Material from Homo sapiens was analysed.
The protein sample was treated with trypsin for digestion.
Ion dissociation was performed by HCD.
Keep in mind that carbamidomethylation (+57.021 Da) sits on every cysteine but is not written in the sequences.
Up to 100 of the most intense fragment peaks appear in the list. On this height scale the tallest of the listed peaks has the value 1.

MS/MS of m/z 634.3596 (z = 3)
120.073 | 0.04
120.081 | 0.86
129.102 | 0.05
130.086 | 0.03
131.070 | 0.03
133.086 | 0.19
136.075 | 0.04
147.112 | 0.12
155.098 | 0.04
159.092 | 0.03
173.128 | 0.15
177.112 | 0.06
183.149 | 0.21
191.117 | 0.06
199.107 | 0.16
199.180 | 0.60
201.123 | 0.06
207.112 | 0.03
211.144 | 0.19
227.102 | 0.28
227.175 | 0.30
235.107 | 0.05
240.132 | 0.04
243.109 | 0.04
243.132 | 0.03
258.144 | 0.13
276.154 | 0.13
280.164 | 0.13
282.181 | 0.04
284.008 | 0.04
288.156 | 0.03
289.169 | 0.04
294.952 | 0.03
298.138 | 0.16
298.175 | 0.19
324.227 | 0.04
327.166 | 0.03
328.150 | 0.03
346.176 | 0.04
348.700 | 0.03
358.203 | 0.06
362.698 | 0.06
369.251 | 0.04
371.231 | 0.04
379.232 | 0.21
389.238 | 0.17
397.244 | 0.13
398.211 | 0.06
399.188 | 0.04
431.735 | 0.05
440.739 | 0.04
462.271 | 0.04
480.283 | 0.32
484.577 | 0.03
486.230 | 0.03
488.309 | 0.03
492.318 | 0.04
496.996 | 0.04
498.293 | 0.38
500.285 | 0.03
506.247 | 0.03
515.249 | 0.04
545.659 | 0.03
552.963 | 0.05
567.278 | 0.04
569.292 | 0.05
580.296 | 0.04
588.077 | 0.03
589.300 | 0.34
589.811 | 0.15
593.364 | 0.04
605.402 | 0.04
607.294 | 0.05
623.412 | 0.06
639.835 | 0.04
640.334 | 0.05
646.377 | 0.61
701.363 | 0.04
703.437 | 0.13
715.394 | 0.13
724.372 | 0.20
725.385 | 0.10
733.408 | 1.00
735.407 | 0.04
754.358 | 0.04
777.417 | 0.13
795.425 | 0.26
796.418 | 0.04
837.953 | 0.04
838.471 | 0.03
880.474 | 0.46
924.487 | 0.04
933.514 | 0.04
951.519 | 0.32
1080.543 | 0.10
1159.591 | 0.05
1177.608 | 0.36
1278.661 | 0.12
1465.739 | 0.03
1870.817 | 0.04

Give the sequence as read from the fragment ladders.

The precursor m/z of 634.3596 at charge 3+ translates to a neutral mass of 1900.057 Da.

y ladder as read from the C-terminus, with water plus a proton (19.018) as the base:
y1 147.112: +128.094 = K
y2 276.154: +129.042 = E
y3 389.238: +113.084 = L/I
y4 488.309: +99.071 = V
y6 646.377: +158.068 = a gap that may be A + S, or G + T (this step gives no order)
y7 733.408: +87.031 = S
y8 880.474: +147.066 = F
y9 951.519: +71.045 = A
y10 1080.543: +129.024 = E
y11 1177.608: +97.065 = P
y12 1278.661: +101.053 = T
Step from the final y ion to the whole peptide (MH+): 622.40 = a stretch of undetermined residues

The b ladder begins at 1.007 (a proton) and is read from the N-terminus:
b2 227.175: +226.168 = a mass that would fit L/I + L/I
b3 324.227: +97.052 = P
b(n) 623.412: +299.185 = a stretch of undetermined residues

These steps get as far as [226.168 Da]P[299.185 Da]TPEAFS[158.068 Da]VLEK, leaving the gaps open. Leu and Ile weigh the same, so both are written L.

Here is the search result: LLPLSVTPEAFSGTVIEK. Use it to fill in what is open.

226.168: LL, 226.168 by calculation
299.185: LSV, 299.185 by calculation
158.068: GT, 158.069 by calculation
Whole peptide: calculated 1900.056 Da, measured 1900.057.

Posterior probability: 99%
Annotation:
  120.08 imm(F)
  129.10 y(1)-H2O
  130.09 y(1)-NH3
  147.11 y(1)
  173.13 internal LS-CO
  183.15 internal LP-CO
  199.11 internal TP
  199.18 a(2)
  201.12 internal LS
  207.11 internal FS-CO
  211.14 internal LP
  227.10 internal PE
  227.18 b(2)
  235.11 internal FS
  243.13 internal IE
  258.14 y(2)-H2O
  276.15 y(2)
  280.16 internal PLS-H2O
  288.16 internal SVT
  298.14 internal PEA
  298.18 internal PLS
  324.23 b(3)
  328.15 internal TPE
  358.20 y(7)-H2O²⁺
  371.23 y(3)-H2O
  389.24 y(3)
  397.24 internal PLSV
  399.19 internal TPEA
  431.74 y(8)-H2O²⁺
  440.74 y(8)²⁺
  488.31 y(4)
  498.29 internal PLSVT
  580.30 y(11)-H2O²⁺
  589.30 y(11)²⁺
  605.40 b(6)-H2O
  623.41 b(6)
  639.84 y(12)²⁺
  640.33 y(12)²⁺ 13C
  646.38 y(6)
  715.39 y(7)-H2O
  724.37 y(14)-NH3²⁺
  733.41 y(7)
  837.95 y(16)²⁺
  880.47 y(8)
  933.51 y(9)-H2O
  951.52 y(9)
  1080.54 y(10)
  1159.59 y(11)-H2O
  1177.61 y(11)
  1278.66 y(12)